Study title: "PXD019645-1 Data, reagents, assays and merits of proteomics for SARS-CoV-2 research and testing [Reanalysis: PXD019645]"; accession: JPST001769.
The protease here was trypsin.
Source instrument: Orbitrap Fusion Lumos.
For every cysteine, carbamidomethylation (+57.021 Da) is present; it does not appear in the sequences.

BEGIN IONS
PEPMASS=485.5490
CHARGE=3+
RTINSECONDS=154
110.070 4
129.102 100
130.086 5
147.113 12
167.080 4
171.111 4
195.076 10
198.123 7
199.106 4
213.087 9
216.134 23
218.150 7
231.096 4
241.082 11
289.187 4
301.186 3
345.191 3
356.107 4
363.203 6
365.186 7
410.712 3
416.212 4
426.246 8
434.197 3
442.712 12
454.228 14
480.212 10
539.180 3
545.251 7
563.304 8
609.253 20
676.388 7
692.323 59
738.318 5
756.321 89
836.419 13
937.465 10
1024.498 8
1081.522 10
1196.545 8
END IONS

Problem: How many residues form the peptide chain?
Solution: Number of residues: 13.

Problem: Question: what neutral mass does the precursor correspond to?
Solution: 1453.625 Da, the result of (m/z minus 1.00728) times 3.

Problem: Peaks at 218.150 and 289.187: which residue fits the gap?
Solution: The interval measures 71.037 and matches alanine (A), residue mass 71.037.

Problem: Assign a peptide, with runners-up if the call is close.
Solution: EEDGSTCLHHAAK [high]

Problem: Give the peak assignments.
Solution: imm H at 110.070 | y1-H2O at 129.102 | y1-NH3 at 130.086 | y1 at 147.113 | y2 at 218.150 | a2 at 231.096 | b2-H2O at 241.082 | y3 at 289.187 | b3-H2O at 356.107 | y4 at 426.246 | y5 at 563.304 | y6 at 676.388 | y7 at 836.419 | y8 at 937.465 | y9 at 1024.498 | y10 at 1081.522 | y11 at 1196.545

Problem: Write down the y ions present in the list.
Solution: y1, y2, y3, y4, y5, y6, y7, y8, y9, y10 and y11.

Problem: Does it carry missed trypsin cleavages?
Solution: No.

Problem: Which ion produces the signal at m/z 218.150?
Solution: The peak at m/z 218.150 comes from y2, that is, the last 2 residues (AK), charge 1+.